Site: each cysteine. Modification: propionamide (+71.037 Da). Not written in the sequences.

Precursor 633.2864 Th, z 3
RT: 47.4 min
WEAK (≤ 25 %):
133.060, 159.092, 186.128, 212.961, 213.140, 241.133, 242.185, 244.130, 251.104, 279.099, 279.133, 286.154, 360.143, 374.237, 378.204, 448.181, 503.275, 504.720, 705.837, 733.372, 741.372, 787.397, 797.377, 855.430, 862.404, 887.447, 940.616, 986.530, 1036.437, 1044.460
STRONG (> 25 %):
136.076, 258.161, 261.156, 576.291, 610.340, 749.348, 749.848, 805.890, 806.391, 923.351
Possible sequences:
* YDTDHSGFIETEELKN - 99%
Modifications: none
Chemical formula: C82H120N20O32
Calculated mass: 1896.8378 Da
Error: -0.2 ppm
Explained intensity: 25%
From protein: Calbindin (CALB1, P04467)
Position in protein: 110-125
Cleavage: one end was not made by the enzyme
Interpreted peaks: y1 (133.06); y2 (261.16); y3 (374.24); y4 (503.28); y6 (733.37); y7 (862.40); b2 (279.10); b8 (923.35); b9 (1036.44); y2-NH3 (244.13); a2 (251.10); Y immonium (136.08)

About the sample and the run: Sample: Bos taurus. Sample details: strain: German Holstein; material: kidney cortex and medulla; medium: total mixed ration, 15% crude protein. Protease used: trypsin. Recorded on Q Exactive HF.